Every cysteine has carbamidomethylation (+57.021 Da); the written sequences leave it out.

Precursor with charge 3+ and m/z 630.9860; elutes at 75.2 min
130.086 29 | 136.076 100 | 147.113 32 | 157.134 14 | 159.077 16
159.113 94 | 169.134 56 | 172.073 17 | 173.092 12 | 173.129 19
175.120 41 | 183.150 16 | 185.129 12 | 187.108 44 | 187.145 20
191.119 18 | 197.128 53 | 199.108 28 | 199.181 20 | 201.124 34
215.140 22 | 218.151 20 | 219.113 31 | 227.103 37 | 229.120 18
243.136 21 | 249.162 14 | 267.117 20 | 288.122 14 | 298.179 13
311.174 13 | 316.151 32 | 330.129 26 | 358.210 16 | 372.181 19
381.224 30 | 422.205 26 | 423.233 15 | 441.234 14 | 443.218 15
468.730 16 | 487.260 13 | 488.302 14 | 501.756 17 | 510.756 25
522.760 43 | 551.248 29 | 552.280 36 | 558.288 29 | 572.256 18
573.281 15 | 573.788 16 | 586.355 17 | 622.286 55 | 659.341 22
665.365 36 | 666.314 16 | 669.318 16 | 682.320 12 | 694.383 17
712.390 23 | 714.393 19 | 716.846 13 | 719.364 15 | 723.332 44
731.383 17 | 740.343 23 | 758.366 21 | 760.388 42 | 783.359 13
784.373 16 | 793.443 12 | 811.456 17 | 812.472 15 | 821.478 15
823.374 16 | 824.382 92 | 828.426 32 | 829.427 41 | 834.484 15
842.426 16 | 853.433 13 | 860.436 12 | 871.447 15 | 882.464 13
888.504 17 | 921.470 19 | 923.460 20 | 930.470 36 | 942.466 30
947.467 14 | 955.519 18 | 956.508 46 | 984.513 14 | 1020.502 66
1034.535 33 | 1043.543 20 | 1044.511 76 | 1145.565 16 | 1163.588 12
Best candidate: SVELEEALPVTTAEGM(+15.99)AK
Estimated probability: 99%
Chemical formula: C80H135N19O31S; Calculated mass: 1889.9292 Da; Mass error: +3.7 ppm; Intensity explained: 37%; Bond coverage: 13 of 17; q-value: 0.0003; Measured neutral mass: 1889.936 Da; Order not shown by the fragments: S1-V2, L4-E5, E6-A7, G15-M16
Fragment annotation:
- y(1)-NH3, 130.09
- y(1), 147.11
- a(2), 159.11
- b(2), 187.11
- y(2)-NH3, 201.12
- y(2), 218.15
- int(PVT), 298.18
- b(3), 316.15
- int(EEA), 330.13
- y(4)-CH4SO, 358.21
- y(4), 422.21
- y(10)-H2O^2+, 501.76
- y(10)^2+, 510.76
- y(5), 551.25
- b(5), 558.29
- y(6), 622.29
- y(7)-CH4SO, 659.34
- b(6)-H2O, 669.32
- y(7), 723.33
- b(7)-H2O, 740.34
- b(7), 758.37
- y(8)-CH4SO, 760.39
- y(8), 824.38
- b(8)-H2O, 853.43
- b(8), 871.45
- y(9), 923.46
- y(10)-CH4SO, 956.51
- y(10), 1020.50

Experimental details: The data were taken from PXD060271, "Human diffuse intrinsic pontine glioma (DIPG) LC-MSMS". The sample was sourced from Homo sapiens. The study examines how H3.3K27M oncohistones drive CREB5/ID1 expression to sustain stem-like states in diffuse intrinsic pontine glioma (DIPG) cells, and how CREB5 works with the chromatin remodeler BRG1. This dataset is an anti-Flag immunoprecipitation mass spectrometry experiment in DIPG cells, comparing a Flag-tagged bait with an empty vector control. The protein sample was treated with trypsin for digestion. Fragmentation was carried out by HCD, with Q Exactive HF as the instrument.